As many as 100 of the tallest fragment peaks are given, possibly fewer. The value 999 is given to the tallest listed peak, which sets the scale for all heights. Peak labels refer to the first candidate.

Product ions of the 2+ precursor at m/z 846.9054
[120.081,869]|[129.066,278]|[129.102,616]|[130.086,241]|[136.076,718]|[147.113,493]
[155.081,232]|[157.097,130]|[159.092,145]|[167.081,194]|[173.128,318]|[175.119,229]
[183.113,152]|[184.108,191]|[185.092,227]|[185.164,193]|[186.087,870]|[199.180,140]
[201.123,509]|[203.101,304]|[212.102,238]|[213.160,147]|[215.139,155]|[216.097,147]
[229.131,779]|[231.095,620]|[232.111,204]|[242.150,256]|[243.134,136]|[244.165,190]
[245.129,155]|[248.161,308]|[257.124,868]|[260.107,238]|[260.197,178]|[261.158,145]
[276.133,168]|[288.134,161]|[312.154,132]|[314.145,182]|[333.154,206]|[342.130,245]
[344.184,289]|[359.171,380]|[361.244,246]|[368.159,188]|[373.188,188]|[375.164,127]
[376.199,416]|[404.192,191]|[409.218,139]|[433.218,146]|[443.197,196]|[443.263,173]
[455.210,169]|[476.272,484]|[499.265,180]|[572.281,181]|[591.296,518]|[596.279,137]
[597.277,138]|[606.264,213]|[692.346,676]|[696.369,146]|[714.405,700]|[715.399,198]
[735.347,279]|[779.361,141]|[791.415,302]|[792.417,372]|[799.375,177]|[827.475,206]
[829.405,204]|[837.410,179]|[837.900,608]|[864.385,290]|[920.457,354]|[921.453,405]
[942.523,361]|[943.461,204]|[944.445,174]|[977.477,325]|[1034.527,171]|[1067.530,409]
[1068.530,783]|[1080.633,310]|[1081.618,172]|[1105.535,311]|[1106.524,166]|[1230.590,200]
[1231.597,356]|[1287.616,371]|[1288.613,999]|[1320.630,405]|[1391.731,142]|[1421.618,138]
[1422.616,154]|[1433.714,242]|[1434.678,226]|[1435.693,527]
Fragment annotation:
175.119	y1 +R
409.218	y3 +FS
572.281	y4 +Y
735.347	y5 +Y
864.385	y6 +E
977.477	y7 +L
1105.535	y8 +Q
1320.630	y10 +SQ
1433.714	y11 +L
260.107	b2 +QM
373.188	b3 +L
245.129	y2-NH3
443.197	b4-NH3
232.111	a2
837.900	parent-H2O++
120.081	imm F
136.076	imm Y
Proposed peptide: QMLSQQLEYYFSR
P(correct): 99%
Could also be: n/a
Calculated monoisotopic mass: 1691.7977 Da
Cleavages seen: 9 of 12
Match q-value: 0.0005
Protein match: HTH La-type RNA-binding domain-containing protein (PSYICH_LOCUS6163, A0A9P0CL97)
Taxon: Psylliodes chrysocephalus
Stretches of unproven order: Q1-M2, S4-Q5, F11-S12

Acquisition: Biological source: Psylliodes chrysocephalus. Sample details: material: whole body, adult females (pool of 4). Enzyme used for proteolysis: trypsin. Instrument and fragmentation method: Q Exactive, HCD.